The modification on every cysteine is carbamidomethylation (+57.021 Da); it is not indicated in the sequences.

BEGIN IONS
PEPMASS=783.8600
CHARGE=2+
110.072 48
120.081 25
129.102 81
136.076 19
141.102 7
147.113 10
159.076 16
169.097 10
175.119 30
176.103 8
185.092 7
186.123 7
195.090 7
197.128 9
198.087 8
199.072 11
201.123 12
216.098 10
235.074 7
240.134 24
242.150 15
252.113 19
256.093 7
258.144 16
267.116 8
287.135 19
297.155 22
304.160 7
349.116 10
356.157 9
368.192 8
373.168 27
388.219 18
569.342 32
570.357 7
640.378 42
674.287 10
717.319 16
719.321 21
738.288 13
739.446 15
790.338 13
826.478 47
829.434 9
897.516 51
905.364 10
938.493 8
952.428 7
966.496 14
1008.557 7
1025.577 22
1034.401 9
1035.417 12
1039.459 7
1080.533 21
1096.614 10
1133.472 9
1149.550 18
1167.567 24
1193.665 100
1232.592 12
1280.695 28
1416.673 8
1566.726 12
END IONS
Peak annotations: 738.288 y6, 952.428 y8, 258.144 b2, 373.168 b3, 829.434 b7, 966.496 b8, 1080.533 b9, 1167.567 b10, 674.287 y6-CH4SO, 240.134 b2-H2O, 1149.550 b10-H2O, 938.493 a8, 349.116 int NSM[Oxidation], 110.072 H immonium, 120.081 F immonium
Leading candidate: KEDIETLHNSM[Oxidation]FS
Chance of being right: 0.99
Modifications: oxidation on M11
Elemental formula: C66H103N17O25S
Monoisotopic mass: 1565.7032 Da
Intensity explained: 24%
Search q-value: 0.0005
Order taken from the database: K1-E2, I4-E5, T6-L7, M11-S13

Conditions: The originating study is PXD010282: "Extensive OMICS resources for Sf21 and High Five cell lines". Species in the dataset: Spodoptera frugiperda and Trichoplusia ni. Conditions of this sample: strain: Sf21; material: cells; extract: tryptic peptides, high pH reversed-phase prefractionated; method: MaxQuant Andromeda peak list, HCD FTMS. The protease here was trypsin. The software merged each recognised isotope cluster into one peak at charge 1.